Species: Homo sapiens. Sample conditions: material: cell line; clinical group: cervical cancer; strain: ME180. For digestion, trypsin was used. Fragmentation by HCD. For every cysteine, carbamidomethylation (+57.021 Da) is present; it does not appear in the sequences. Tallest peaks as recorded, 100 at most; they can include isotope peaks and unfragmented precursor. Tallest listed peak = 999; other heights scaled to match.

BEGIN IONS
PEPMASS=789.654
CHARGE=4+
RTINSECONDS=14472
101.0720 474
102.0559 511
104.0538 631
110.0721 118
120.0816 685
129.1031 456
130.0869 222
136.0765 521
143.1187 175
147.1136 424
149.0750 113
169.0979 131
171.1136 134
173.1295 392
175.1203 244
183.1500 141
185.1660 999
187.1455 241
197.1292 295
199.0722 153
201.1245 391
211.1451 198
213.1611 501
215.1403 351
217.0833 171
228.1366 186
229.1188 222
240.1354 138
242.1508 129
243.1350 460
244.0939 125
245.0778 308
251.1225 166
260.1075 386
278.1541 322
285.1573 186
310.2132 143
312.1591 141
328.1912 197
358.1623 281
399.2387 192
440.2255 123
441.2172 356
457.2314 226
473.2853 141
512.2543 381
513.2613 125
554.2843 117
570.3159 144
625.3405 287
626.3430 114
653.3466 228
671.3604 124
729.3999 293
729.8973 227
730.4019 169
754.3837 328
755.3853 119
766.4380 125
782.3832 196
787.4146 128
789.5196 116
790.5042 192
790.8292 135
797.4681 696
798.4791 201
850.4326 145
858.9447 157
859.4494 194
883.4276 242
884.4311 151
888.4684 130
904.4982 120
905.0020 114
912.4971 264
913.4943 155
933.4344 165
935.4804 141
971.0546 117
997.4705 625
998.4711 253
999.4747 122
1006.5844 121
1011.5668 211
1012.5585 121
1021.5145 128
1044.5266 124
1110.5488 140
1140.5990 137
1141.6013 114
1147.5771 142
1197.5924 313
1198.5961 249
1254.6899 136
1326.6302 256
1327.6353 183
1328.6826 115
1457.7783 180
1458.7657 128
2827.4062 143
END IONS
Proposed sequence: VLDELTLSKTDLEMQIESLNEELAYMK
Assignment confidence: high
Next best: none found
Chemical formula: C137H227N31O49S2 | Calculated monoisotopic mass: 3154.5665 Da | Cleavages seen: 18 of 26 | From protein: Keratin, type I cytoskeletal 13 (KRT13, P13646) | Order not fixed by the main ion series: V1-L2, L7-E13, M14-Q15
Peak identities:
- 147.11: y1
- 278.15: y2
- 441.22: y3
- 512.25: y4
- 625.34: y5
- 754.38: y6
- 883.43: y7
- 997.47: y8
- 1110.55: y9
- 1197.59: y10
- 1326.63: y11
- 213.16: b2
- 328.19: b3
- 457.23: b4
- 570.32: b5
- 671.36: b6
- 1457.78: b13
- 729.40: b13^2+
- 858.94: b15^2+
- 129.10: y1-H2O
- 130.09: y1-NH3
- 653.35: b6-H2O
- 766.44: b7-H2O
- 850.43: b15-NH3^2+
- 185.17: a2
- 358.16: LDE internal
- 101.07: imm. Q
- 102.06: imm. E
- 104.05: imm. M
- 136.08: imm. Y
- 513.26: y4 isotope
- 626.34: y5 isotope
- 729.90: b13^2+ isotope
- 730.40: b13^2+ 2nd isotope
- 755.39: y6 isotope
- 859.45: b15^2+ isotope
- 884.43: y7 isotope
- 998.47: y8 isotope
- 999.47: y8 2nd isotope
- 1198.60: y10 isotope
- 1327.64: y11 isotope